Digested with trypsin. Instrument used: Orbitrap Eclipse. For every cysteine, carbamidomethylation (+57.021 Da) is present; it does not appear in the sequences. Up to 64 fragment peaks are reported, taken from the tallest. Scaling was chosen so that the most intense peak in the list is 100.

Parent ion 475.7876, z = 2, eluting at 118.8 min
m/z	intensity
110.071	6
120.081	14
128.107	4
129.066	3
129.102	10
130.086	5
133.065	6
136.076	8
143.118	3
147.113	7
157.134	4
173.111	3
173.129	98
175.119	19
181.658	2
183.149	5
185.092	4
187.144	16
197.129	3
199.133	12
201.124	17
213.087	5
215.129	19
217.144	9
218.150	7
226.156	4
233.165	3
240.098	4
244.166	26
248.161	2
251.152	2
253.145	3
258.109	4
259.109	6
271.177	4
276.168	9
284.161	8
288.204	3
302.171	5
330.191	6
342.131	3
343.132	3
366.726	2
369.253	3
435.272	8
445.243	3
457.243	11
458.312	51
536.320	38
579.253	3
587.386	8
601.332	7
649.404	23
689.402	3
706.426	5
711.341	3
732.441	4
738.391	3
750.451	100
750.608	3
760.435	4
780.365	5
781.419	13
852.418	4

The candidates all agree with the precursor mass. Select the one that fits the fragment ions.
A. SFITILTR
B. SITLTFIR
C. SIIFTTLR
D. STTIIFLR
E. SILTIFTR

Option B, SITLTFIR. How many b and y ions does each candidate match? 2 for A, 8 for B, 4 for C, 3 for D and 5 for E.

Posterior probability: 0.99
Fragment annotation: 120.081 [Imm-F] | 173.129 [a2] | 175.119 [y1] | 201.124 [b2] | 271.177 [y2-17] | 284.161 [b3-18] | 288.204 [y2] | 302.171 [b3] | 366.726 [y6-18^2+] | 435.272 [y3] | 536.320 [y4] | 649.404 [y5] | 732.441 [y6-18] | 750.451 [y6]